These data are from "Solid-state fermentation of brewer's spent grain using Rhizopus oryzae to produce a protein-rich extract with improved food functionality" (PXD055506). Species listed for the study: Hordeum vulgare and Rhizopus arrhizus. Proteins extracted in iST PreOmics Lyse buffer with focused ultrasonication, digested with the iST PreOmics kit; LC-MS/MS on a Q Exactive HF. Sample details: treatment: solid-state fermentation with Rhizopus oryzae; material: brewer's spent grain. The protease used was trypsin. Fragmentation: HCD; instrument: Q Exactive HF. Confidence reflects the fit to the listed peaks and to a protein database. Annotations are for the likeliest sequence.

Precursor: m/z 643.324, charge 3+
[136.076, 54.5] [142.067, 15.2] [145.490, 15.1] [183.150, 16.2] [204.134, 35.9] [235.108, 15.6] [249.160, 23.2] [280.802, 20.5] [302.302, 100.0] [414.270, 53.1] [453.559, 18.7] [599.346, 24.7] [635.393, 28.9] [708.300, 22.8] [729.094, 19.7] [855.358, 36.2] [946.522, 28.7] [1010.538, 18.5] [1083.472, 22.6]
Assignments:
ion	m/z
y4	414.270
b8	855.358
y2	204.134
y6	599.346
b7	708.300
b10	1083.472
Leading candidate: SAHPEADFLDFVNAPIGK [fairly confident]
Modifications: none; Molecular formula: C88H130N22O27; Theoretical neutral mass: 1926.9476 Da; Share of listed intensity explained: 34%; Precursor neutral mass: 1926.950 Da; Stretches of unproven order: S1-D7, L9-D10, F11-V12, N13-A14, P15-I16, G17-K18